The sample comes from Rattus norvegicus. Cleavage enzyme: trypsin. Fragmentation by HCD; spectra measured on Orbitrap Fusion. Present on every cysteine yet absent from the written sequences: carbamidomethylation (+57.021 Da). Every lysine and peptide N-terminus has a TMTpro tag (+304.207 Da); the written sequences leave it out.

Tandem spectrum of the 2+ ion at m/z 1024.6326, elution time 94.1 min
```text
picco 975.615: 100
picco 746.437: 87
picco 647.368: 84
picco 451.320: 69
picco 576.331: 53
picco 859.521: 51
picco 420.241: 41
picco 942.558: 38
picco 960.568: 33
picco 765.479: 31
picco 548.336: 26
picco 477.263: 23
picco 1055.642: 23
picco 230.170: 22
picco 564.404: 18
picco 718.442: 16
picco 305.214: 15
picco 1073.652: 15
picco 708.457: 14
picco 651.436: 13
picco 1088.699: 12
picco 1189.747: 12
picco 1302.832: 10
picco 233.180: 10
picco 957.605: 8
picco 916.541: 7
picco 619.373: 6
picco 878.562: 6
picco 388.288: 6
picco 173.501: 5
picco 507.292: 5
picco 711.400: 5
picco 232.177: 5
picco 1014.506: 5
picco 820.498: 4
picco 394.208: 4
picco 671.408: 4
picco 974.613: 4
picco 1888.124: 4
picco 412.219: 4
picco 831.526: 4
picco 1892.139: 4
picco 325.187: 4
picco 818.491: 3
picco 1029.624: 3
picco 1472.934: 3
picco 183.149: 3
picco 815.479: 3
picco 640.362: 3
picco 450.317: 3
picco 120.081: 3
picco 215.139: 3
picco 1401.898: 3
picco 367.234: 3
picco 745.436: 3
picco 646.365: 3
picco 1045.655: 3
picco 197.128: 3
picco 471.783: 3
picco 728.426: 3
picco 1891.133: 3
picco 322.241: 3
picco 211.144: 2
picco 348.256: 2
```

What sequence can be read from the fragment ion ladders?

Precursor neutral mass is 2047.251 Da (m/z 1024.6326, charge state 2+).

y series, C-terminal residue first, counted from water plus a proton (19.018):
y1 451.320: +432.302 = K(+304.21)
y2 564.404: +113.084 = L/I
y3 651.436: +87.032 = S
y4 708.457: +57.021 = G
y5 765.479: +57.022 = G
y6 878.562: +113.083 = L/I
y7 975.615: +97.053 = P
y8 1088.699: +113.084 = L/I
y9 1189.747: +101.048 = T
y10 1302.832: +113.085 = L/I
y11 1401.898: +99.066 = V
y12 1472.934: +71.036 = A
From the last y ion to the intact peptide (MH+): 575.32 = a gap that may be D + R, after taking off the terminal +304.21 (this step gives no order)

b series, read from the N-terminus, beginning at a proton (1.007):
b1 420.241: +419.234 = D with the terminal +304.21
b2 477.263: +57.022 = G
b3 576.331: +99.068 = V
b4 647.368: +71.037 = A
b5 746.437: +99.069 = V
b6 859.521: +113.084 = L/I
b7 960.568: +101.047 = T
b8 1073.652: +113.084 = L/I

Record: peptide DGVAVITLPLGGSIK, matched; mass 2047.254 Da, calculated. These steps cannot tell L from I.

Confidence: 99%
Explained peaks: 975.615 = y(7); 746.437 = b(5); 647.368 = b(4); 451.320 = y(1); 576.331 = b(3); 859.521 = b(6); 420.241 = b(1); 942.558 = b(7)-H2O; 960.568 = b(7); 765.479 = y(5); 548.336 = a(3); 477.263 = b(2); 1055.642 = b(8)-H2O; 564.404 = y(2); 718.442 = a(5); 305.214 = cleaved tag; 1073.652 = b(8); 708.457 = y(4); 651.436 = y(3); 1088.699 = y(8); 1189.747 = y(9); 1302.832 = y(10); 957.605 = y(7)-H2O; 619.373 = a(4); 878.562 = y(6); 412.219 = internal PLGGS; 831.526 = a(6); 325.187 = internal PLGG; 1472.934 = y(12); 183.149 = internal LP-CO; 215.139 = internal IT; 1401.898 = y(11); 1045.655 = a(8); 197.128 = internal IT-H2O; 728.426 = b(5)-H2O; 211.144 = internal LP